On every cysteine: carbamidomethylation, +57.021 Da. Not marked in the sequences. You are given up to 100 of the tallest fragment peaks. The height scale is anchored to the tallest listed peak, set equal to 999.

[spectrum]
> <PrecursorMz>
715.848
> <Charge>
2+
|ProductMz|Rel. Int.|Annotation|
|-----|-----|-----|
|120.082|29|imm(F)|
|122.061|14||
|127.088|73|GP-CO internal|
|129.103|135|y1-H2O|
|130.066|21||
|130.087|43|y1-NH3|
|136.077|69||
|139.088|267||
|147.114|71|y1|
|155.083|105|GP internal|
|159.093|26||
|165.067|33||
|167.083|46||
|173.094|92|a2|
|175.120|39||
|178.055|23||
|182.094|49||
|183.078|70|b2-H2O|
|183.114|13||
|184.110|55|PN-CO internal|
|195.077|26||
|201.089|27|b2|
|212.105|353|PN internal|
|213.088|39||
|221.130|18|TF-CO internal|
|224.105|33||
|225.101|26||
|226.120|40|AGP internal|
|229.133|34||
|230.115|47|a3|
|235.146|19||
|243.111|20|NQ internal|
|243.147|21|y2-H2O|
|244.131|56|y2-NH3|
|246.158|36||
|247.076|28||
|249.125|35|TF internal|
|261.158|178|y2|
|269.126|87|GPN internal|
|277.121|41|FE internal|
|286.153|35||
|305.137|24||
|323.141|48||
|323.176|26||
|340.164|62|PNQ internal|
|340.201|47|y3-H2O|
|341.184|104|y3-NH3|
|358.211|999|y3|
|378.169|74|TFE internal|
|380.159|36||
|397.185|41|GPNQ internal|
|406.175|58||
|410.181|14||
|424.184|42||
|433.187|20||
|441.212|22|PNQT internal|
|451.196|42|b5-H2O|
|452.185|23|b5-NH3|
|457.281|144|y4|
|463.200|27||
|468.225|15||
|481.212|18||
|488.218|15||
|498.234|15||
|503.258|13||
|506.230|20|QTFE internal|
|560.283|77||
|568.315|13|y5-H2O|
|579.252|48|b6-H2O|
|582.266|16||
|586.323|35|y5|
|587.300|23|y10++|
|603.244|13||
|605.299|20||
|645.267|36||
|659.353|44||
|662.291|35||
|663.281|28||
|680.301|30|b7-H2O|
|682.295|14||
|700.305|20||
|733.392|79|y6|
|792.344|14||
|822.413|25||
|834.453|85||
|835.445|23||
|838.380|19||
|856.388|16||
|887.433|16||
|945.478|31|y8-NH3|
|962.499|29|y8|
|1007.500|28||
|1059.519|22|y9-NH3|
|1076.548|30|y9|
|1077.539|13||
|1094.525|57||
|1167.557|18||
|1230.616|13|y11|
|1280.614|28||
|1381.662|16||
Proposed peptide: EAGPNQTFEVPNK (prob. 99%)
Mods: none
Cleavages seen: 10 of 12
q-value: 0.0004
Organism: Homo sapiens
Precursor neutral mass: 1429.681 Da
Order not shown by the fragments: E1-A2, Q6-T7

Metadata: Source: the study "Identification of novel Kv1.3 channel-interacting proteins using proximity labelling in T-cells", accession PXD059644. The sample analysed here came from Homo sapiens. Protease: trypsin. The measurements were made on Q Exactive. Fragments with a clear isotope pattern were recalculated as singly charged ions.